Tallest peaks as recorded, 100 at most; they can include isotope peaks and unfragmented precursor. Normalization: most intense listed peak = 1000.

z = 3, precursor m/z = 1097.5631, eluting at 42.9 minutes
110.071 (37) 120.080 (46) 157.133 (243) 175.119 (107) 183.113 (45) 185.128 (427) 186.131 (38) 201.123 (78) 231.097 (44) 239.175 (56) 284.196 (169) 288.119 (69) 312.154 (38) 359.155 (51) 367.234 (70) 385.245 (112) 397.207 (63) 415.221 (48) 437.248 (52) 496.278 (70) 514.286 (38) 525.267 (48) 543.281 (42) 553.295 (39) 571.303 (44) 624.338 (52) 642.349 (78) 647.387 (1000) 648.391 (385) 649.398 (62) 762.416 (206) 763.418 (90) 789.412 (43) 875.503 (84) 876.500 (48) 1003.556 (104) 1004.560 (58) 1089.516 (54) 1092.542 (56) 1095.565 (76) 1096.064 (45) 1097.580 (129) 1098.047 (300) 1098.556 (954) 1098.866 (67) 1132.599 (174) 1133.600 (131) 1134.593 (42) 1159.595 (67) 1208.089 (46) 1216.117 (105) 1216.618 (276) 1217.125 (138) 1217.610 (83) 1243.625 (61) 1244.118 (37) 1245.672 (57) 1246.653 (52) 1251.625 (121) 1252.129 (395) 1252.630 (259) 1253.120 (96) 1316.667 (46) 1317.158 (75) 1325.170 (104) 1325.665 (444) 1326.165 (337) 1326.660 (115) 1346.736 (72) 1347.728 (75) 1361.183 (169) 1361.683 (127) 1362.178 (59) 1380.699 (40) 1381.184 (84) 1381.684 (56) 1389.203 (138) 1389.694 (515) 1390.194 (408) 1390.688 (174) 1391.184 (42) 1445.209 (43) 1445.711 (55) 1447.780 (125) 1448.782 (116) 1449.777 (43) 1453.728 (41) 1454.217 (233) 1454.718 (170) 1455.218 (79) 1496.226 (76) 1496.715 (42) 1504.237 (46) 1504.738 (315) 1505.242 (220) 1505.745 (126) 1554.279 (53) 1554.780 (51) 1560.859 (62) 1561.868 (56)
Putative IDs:
1) ALVTEGAFANQNEFTHLTTIEQIDPIYVR - 99%
Formula: C148H228N38O47 | Monoisotopic mass: 3289.6619 Da | Error: +1.7 ppm | Bond coverage: 19 of 28 | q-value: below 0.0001 | Species: Akkermansia muciniphila | Precursor neutral mass: 3289.667 Da | Residues the ladder does not order: A1-L2, N10-H16, P25-I26, Y27-V28
Explained peaks:
imm(H)	110.071
imm(F)	120.080
a2	157.133
y1	175.119
internal VT-18	183.113
b2	185.128
b2 M+1	186.131
internal VT	201.123
internal TE	231.097
b3	284.196
internal TEG	288.119
internal TEGA	359.155
b4-18	367.234
b4	385.245
y3	437.248
b5-18	496.278
b5	514.286
b6-18	553.295
b6	571.303
b7-18	624.338
b7	642.349
y5	647.387
y5 M+1	648.391
y5 M+2	649.398
y6	762.416
y6 M+1	763.418
b8	789.412
y7	875.503
y7 M+1	876.500
y8	1003.556
y8 M+1	1004.560
y9	1132.599
y9 M+1	1133.600
y20^2	1216.117
y20^2 M+1	1216.618
y20^2 M+2	1217.125
y10	1245.672
y21^2	1251.625
y22-17^2	1316.667
y22-17^2 M+1	1317.158
y22^2	1325.170
y11	1346.736
y11 M+1	1347.728
y24-17^2	1380.699
y24^2	1389.203
y25-17^2	1445.209
y25-17^2 M+1	1445.711
y12	1447.780
y12 M+1	1448.782
y12 M+2	1449.777
y25^2	1453.728
y26^2	1504.237
y13	1560.859
y13 M+1	1561.868

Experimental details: Sampled organism(s): Akkermansia muciniphila ATCC BAA-835. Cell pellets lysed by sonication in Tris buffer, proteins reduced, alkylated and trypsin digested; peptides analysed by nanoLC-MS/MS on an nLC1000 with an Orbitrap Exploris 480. Sample details: strain: MucT (ATCC BAA-835); material: cells; medium: basal medium; treatment: vehicle control; time: 12 h. The enzyme used for digestion was trypsin. Fragmentation was carried out by HCD, with Orbitrap Exploris 480 as the instrument.